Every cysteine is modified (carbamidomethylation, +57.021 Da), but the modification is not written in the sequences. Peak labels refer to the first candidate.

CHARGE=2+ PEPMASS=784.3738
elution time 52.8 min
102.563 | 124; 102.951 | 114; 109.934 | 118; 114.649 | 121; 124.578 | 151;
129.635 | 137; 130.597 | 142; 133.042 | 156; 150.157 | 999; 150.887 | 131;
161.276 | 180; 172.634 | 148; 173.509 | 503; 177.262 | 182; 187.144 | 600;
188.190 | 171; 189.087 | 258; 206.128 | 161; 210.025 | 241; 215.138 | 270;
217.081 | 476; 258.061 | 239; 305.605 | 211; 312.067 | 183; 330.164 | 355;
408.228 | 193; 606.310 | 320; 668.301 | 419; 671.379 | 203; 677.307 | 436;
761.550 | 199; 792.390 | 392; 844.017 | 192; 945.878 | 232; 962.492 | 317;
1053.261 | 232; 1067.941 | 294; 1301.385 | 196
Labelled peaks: 606.31: y6; 792.39: y7; 962.49: y9; 677.31: y13 2+; 215.14: b2; 668.30: y13-H2O 2+; 187.14: a2; 133.04: imm. C(cam)
Proposed peptide: TICGSSGIWSSTSPK
Probability: 80%
Alternative assignments: n/a
Observed mass: 1566.733 Da

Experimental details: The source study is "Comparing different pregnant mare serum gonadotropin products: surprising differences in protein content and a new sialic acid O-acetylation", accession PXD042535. The sample analysed here came from Equus caballus. The sample: material: pregnant mare serum gonadotropin product; product: company C. Protease used: trypsin. The data come from Q Exactive.